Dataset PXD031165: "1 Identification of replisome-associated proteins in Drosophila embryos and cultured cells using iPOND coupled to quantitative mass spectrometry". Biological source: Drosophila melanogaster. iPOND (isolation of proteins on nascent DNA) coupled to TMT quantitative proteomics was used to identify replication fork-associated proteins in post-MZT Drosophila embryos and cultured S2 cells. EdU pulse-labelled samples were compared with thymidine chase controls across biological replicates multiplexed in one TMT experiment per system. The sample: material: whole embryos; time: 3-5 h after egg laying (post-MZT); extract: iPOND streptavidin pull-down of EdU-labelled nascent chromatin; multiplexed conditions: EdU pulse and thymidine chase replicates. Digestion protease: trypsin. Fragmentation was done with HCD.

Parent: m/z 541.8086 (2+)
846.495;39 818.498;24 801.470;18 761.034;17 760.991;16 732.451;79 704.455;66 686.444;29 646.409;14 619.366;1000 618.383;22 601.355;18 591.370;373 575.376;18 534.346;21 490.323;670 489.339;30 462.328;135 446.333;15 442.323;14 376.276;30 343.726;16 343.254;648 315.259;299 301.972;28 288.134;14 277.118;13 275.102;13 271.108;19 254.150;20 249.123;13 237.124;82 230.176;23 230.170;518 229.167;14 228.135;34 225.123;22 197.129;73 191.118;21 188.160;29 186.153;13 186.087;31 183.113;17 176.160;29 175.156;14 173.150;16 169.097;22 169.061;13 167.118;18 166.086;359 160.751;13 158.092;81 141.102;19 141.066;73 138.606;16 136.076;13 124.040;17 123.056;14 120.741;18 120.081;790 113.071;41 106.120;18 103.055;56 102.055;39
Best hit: [TMT6plex]-LFEINAF (probable, 95%)
Elemental formula: C50[13C]4H80N9[15N]O13; Theoretical neutral mass: 1081.6011 Da; Share of listed intensity explained: 84%; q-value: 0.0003; Protein: Uridine 5'-monophosphate synthase (r-l, Q01637); Protein positions: 16-22; Taxon: Drosophila melanogaster
Fragment annotation: {"102.06": "immonium E", "120.08": "immonium F", "158.09": "internal-NA-CO", "166.09": "y1", "186.09": "internal-NA", "228.14": "internal-IN", "230.17": "cleaved tag", "237.12": "y2", "249.12": "internal-FE-CO", "277.12": "internal-FE", "315.26": "a1", "343.25": "b1", "462.33": "a2", "490.32": "b2", "591.37": "a3", "601.36": "b3-H2O", "619.37": "b3", "704.46": "a4", "732.45": "b4", "818.50": "a5", "846.50": "b5"}